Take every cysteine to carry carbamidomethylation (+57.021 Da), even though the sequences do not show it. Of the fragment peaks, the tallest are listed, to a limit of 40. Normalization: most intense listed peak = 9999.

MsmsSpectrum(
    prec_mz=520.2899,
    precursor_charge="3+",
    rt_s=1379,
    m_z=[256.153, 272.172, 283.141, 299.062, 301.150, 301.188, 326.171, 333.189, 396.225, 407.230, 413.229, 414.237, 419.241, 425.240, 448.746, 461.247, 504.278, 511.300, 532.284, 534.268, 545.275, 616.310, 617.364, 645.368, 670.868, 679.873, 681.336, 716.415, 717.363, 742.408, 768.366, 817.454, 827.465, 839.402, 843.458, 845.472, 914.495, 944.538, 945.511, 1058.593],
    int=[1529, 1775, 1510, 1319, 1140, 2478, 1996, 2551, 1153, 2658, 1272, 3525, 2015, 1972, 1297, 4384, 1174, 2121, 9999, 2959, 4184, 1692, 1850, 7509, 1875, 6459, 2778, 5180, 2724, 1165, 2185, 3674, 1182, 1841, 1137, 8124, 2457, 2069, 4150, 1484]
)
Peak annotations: internal-GDK at 301.150 | y3 at 333.189 | b8-18^2 at 413.229 | internal-LGDK at 414.237 | b9-18^2 at 448.746 | y4 at 461.247 | y5 at 532.284 | y6 at 645.368 | y13-18^2 at 670.868 | y13^2 at 679.873 | b7 at 742.408 | y8 at 817.454 | b8 at 843.458 | b9 at 914.495 | y9 at 945.511 | y10 at 1058.593
Ranking:
- SLGDKIQTALAQTGR (prob. 0.99)
Molecular formula: C65H115N21O23
Calculated mass: 1557.8475 Da
Backbone bonds with an ion: 9 of 14
Source protein: Penicillin-binding protein activator LpoB (MXAN_5684, Q1D0K1)
Organism: Myxococcus xanthus
Residues the ladder does not order: S1-L2, G3-K5, T13-R15

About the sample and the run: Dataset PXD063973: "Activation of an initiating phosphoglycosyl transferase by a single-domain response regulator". This sample is of Myxococcus xanthus DK 1622 origin. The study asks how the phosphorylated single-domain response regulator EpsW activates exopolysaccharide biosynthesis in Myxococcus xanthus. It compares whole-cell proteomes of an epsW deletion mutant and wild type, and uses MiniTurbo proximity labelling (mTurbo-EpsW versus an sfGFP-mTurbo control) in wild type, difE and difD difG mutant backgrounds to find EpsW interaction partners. Experimental condition: strain: DK1622 background; material: cells. The digest was prepared with trypsin. Data were collected with HCD fragmentation on Orbitrap Exploris 480.